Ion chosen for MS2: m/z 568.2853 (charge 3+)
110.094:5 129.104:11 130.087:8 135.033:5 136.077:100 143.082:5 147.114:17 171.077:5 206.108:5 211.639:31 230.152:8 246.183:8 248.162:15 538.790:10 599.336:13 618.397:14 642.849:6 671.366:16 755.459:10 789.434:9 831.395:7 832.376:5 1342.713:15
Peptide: [Gln->pyro-Glu]-QSYGSAEEIHTITRK (0.90)
Calculated mass: 1701.8322 Da | Source protein: Glycine betaine-binding protein OpuAC (opuAC, P46922) | Protein positions: 112-126 | Species: Bacillus subtilis | Neutral mass: 1701.834 Da
Peak annotations:
110.094 5 ?
129.104 11 y1-18
130.087 8 y1-17
135.033 5 ?
136.077 100 immonium Y
143.082 5 ?
147.114 17 y1
171.077 5 a2
206.108 5 ?
211.639 31 ?
230.152 8 ?
246.183 8 ?
248.162 15 ?
538.790 10 ?
599.336 13 y10^2+
618.397 14 y5
642.849 6 y11^2+
671.366 16 y12^2+
755.459 10 y6
789.434 9 ?
831.395 7 ?
832.376 5 ?
1342.713 15 ?

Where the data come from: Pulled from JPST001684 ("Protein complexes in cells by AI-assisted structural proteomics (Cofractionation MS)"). The material is from Bacillus subtilis subsp. subtilis str. 168. The sample: strain: 168. Proteolytic enzyme: trypsin. The measurements were made on Q Exactive.